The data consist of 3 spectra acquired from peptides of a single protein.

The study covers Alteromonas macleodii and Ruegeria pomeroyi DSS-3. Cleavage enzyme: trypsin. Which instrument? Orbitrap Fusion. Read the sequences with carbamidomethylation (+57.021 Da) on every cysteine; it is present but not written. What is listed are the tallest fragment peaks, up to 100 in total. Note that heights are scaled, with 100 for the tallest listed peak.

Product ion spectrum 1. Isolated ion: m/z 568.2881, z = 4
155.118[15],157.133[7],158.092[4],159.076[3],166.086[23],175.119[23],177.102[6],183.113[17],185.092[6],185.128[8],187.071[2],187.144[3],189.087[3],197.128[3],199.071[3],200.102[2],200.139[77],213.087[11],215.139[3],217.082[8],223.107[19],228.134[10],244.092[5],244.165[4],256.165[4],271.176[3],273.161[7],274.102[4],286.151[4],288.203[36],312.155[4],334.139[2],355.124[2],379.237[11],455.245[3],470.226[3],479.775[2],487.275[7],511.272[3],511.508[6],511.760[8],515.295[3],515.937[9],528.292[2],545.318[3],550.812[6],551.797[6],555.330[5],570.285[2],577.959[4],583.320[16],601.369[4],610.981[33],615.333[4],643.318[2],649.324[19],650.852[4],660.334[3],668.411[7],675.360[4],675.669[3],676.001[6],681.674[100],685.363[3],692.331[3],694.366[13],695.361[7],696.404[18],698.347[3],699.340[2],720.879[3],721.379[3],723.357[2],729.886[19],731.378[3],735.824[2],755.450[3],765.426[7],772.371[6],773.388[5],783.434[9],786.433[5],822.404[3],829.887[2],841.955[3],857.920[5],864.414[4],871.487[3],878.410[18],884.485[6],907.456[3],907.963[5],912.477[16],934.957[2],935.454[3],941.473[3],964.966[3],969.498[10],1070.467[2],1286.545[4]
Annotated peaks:
y1 +R	175.12
y2 +L	288.20
y5 +ALE	601.37
y6++ +R	379.24
y8++ +TD	487.28
y9++ +E	551.80
y13+++	515.94
y15+++ +AD	577.96
y16+++ +V	610.98
y17+++ +D	649.32
y18+++ +P	681.67
y18++++	511.51
b2 +NI	228.13
b19+++	699.34
y1-NH3	158.09
y2-NH3	271.18
y14-NH3++	822.40
y15-NH3++	857.92
y16-NH3++	907.46
y17-NH3++	964.97
b8-NH3	864.41
b9-NH3	935.45
a2	200.14
AS internal	159.08
PD-CO internal	185.09
AD internal	187.07
SE-CO internal	189.09
SE-H2O internal	199.07
PD internal	213.09
SE internal	217.08
PDV internal	312.16
y18++++ 13C	511.76
y16-NH3++ 13C	907.96
Putative IDs:
1. NIPDVADRASEETDRALELR [confident]
Further peaks fit a co-eluting peptide: LAAAQDQIASAEAAAVKDVRDR, charge 4, m/z 568.05; its peaks: b2 185.13, b3 256.17, y4 545.32, b6 570.29, b7 698.35, b10 969.50

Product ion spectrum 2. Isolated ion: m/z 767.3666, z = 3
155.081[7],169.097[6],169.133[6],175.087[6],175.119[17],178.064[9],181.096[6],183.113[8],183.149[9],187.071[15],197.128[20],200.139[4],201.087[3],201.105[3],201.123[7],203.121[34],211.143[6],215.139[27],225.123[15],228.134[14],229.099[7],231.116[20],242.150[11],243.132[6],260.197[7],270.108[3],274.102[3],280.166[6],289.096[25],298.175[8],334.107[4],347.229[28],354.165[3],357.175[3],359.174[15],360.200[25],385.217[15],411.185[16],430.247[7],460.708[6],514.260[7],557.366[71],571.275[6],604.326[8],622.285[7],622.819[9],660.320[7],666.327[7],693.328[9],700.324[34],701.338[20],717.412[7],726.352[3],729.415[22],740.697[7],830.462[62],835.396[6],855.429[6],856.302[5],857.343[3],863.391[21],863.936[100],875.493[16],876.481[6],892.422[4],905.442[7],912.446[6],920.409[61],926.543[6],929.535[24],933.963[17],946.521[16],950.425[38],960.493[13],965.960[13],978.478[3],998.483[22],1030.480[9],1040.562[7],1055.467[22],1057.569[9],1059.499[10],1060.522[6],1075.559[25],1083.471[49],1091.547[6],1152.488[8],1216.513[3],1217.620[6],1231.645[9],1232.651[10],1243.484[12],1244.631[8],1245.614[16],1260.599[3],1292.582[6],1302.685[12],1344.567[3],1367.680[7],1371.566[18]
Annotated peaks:
y2 +LK	260.20
y3 +S	347.23
y5 +PI	557.37
y7 +GD	729.42
y8 +T	830.46
y9 +V	929.54
y11 +CQ	1217.62
b3 +RID	385.22
b4 +E	514.26
b5 +G	571.28
b6 +E	700.32
b7 +Y	863.39
b8 +G	920.41
b8++	460.71
b9 +Y	1083.47
b11 +CQ	1371.57
y10-NH3	1040.56
a7	835.40
GDP internal	270.11
TGD internal	274.10
PIS-H2O internal	280.17
PIS internal	298.18
Putative IDs:
1. RIDEGEYGYCQVTGDPISLK [confident]
Further peaks fit a co-eluting peptide: MVAGVEASALNETLK, charge 2, m/z 766.90; its peaks: b2 231.12, b4 359.17, y5 604.33, y6 717.41, y9 946.52, y10 1075.56, y12 1231.65, y13 1302.69

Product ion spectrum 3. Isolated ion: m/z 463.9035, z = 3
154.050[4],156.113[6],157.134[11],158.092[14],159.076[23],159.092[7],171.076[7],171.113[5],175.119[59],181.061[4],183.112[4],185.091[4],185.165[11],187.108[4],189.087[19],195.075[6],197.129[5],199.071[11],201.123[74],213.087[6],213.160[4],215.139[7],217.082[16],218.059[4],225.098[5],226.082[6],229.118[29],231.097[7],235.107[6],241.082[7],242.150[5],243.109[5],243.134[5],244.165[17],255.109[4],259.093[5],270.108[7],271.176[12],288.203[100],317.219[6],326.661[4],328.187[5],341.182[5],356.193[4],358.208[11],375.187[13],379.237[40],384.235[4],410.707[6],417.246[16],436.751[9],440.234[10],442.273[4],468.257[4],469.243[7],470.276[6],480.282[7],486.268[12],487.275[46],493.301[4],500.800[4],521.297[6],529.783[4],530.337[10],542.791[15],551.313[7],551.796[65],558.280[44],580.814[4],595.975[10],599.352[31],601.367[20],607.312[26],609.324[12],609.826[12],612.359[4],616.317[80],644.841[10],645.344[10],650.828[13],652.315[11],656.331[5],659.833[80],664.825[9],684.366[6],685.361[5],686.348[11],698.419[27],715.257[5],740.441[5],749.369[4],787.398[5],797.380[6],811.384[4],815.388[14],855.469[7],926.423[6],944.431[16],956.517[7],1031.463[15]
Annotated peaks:
y1 +R	175.12
y2 +L	288.20
y3 +E	417.25
y5 +AL	601.37
y6++ +R	379.24
y7++ +D	436.75
y8++ +T	487.28
y9++ +E	551.80
y10++ +E	616.32
y11++ +S	659.83
b2 +AS	159.08
y1-NH3	158.09
y2-NH3	271.18
y6-NH3	740.44
y7-NH3	855.47
y8-NH3	956.52
y9-H2O++	542.79
y10-H2O++	607.31
y11-H2O++	650.83
b3-H2O	270.11
SE-CO internal	189.09
SE-H2O internal	199.07
ET-H2O internal	213.09
LE-CO internal	215.14
SE internal	217.08
ET internal	231.10
EE-H2O internal	241.08
LE internal	243.13
EE internal	259.09
Putative IDs:
1. ASEETDRALELR [confident]

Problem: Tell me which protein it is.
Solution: RNA polymerase-binding transcription factor DksA (dksA, Q5LQH9, Ruegeria pomeroyi).

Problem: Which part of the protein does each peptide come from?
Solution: NIPDVADRASEETDRALELR (74-93), ASEETDRALELR (82-93), RIDEGEYGYCQVTGDPISLK (111-130).

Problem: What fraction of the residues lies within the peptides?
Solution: The peptides include 40 of the 158 residues of the protein (25%).